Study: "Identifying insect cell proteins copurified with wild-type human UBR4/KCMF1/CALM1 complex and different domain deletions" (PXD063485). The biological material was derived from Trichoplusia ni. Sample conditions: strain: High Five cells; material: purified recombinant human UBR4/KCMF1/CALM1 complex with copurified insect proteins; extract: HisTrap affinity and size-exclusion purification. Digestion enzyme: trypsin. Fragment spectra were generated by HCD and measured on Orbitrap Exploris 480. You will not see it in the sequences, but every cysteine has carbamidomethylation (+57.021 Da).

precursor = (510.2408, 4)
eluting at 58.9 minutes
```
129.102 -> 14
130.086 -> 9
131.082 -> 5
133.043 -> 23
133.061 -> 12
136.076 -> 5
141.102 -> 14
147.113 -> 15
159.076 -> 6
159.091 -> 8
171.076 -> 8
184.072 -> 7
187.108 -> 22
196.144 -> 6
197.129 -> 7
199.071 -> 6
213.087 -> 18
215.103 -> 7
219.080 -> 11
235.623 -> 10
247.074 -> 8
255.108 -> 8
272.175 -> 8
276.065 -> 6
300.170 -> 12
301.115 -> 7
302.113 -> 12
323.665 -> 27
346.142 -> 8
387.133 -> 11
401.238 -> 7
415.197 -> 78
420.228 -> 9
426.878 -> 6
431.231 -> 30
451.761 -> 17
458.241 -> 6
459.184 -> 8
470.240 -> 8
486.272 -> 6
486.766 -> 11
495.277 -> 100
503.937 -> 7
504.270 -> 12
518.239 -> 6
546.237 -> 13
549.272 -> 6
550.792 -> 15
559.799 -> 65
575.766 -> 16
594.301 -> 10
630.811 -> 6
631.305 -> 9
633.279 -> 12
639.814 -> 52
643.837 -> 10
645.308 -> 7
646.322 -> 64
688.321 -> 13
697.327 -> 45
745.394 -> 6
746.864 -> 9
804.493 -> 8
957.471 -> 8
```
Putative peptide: LWDMVDCESTAAERRAK (99%)
Monoisotopic mass: 2036.9408 Da
Precursor mass error: -3.3 ppm
Matched intensity: 62%
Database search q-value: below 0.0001
Source protein: Integrator complex subunit 7 (LOC113499914, A0A7E5W6S5)
Location: 178-194
Organism: Trichoplusia ni
Observed mass: 2036.934 Da
Stretches of unproven order: L1-W2, A11-A16
Annotated peaks: y1-H2O (129.102) | y1-NH3 (130.086) | C(cam) immonium (133.043) | y1 (147.113) | W immonium (159.091) | internal VD-CO (187.108) | internal VD (215.103) | internal DM-CO (219.080) | internal DM (247.074) | a2 (272.175) | internal DC (276.065) | b2 (300.170) | internal WD (302.113) | internal DMV (346.142) | y7^2 (401.238) | b3 (415.197) | y11^3 (426.878) | y8^2 (451.761) | y9-H2O^2 (486.272) | y9-NH3^2 (486.766) | y9^2 (495.277) | a4 (518.239) | b4 (546.237) | y10-H2O^2 (550.792) | y10^2 (559.799) | y11-H2O^2 (630.811) | y11-NH3^2 (631.305) | y11^2 (639.814) | b5 (645.308) | y12-H2O^2 (688.321) | y12^2 (697.327) | y13^2 (746.864)